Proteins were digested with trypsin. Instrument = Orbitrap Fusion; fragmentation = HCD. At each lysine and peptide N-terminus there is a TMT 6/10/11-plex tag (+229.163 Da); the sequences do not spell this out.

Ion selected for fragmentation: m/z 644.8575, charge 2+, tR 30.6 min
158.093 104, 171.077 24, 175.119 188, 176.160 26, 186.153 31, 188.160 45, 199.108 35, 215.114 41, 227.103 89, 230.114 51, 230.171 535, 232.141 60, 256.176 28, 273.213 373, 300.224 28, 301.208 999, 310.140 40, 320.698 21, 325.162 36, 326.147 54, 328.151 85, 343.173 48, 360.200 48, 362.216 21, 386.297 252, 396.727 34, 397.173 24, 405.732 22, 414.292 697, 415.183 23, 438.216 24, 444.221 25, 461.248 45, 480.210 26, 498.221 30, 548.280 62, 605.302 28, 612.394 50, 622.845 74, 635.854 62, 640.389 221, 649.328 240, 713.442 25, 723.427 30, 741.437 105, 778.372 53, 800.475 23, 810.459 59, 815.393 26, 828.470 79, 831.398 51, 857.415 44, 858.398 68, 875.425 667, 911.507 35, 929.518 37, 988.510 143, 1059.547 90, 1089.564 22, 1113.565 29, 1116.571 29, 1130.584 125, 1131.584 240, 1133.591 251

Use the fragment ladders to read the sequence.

The precursor at m/z 644.8575 with charge 2+ has a neutral mass of 1287.700 Da.

Reading from the C-terminal end, the y series starts at water plus a proton (19.018):
y1 175.119: +156.101 = R
y2 232.141: +57.022 = G
y3 360.200: +128.059 = Q
y4 461.248: +101.048 = T
y5 548.280: +87.032 = S
y6 649.328: +101.048 = T
y7 778.372: +129.044 = E
y8 875.425: +97.053 = P
y9 988.510: +113.085 = L/I
Taking the last y ion from MH+ leaves 300.20 = A with the terminal +229.16

b series, reading in from the N-terminus, initial value a proton (1.007):
b1 301.208: +300.201 = A with the terminal +229.16
b2 414.292: +113.084 = L/I
b4 640.389: +226.097 = possibly E + P
b5 741.437: +101.048 = T
b6 828.470: +87.033 = S
b7 929.518: +101.048 = T
Subtracting water and the last b ion from MH+: 341.18 = a gap of unknown composition

Assigned peptide ALPETSTQGR, theoretical mass 1287.699 Da. These steps cannot tell L from I.

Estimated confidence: 99%
Fragment ions:
y1 +R: 175.119
y2 +G: 232.141
y3 +Q: 360.200
y4 +T: 461.248
y5 +S: 548.280
y6 +T: 649.328
y7 +E: 778.372
y8 +P: 875.425
y8(2+): 438.216
y9 +L: 988.510
b1 +A: 301.208
b2 +L: 414.292
b4 +PE: 640.389
b5 +T: 741.437
b6 +S: 828.470
b7 +T: 929.518
y1-17: 158.093
y2-17: 215.114
y3-17: 343.173
y4-17: 444.221
y8-18: 857.415
y8-17: 858.398
b5-18: 723.427
b6-18: 810.459
b7-18: 911.507
a1: 273.213
a2: 386.297
a4: 612.394
a5: 713.442
a6: 800.475
prec-18(2+): 635.854
int PE-28: 199.108
int PE: 227.103
int TQ: 230.114
int PET-18: 310.140
int PET: 328.151
int PETS: 415.183
intact tag: 230.171